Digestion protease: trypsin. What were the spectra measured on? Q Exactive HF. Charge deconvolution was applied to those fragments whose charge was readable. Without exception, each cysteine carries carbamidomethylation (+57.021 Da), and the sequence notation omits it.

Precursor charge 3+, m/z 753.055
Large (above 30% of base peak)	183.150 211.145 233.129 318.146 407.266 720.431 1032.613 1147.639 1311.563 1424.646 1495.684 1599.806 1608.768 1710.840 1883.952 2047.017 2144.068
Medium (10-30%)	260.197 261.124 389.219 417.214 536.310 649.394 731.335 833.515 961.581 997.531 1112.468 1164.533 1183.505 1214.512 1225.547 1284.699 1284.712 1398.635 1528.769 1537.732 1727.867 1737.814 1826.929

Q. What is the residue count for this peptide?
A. It contains 20 residues.

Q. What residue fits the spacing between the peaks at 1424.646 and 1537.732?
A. Peak-to-peak difference 113.086; matches leucine or isoleucine (L/I), residue mass 113.084.

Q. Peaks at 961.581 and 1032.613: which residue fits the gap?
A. Gap: 71.032 | Match: alanine (A) | Residue mass: 71.037

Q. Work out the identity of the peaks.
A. 1883.952 [y17] | 2047.017 [y18] | 1424.646 [b13] | 2144.068 [y19] | 233.129 [internal PY-CO] | 1710.840 [y15-NH3] | 1147.639 [y10] | 183.150 [a2] | 1032.613 [y9] | 1599.806 [y14] | 407.266 [y3] | 1608.768 [b15] | 211.145 [b2] | 720.431 [y6] | 318.146 [internal PYG] | 833.515 [y7] | 260.197 [y2] | 261.124 [internal PY] | 1727.867 [y15] | 536.310 [y4] | 1284.699 [y11] | 1537.732 [b14] | 1225.547 [b11] | 1528.769 [y13] | 961.581 [y8] | 417.214 [internal PYGV] | 1826.929 [y16] | 649.394 [y5]

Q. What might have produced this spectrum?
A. LPYGVQADEHDAQLALEFIK
Chance of being right: 99%

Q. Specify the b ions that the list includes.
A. b2, b11, b13, b14 and b15.

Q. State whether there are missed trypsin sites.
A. No missed sites.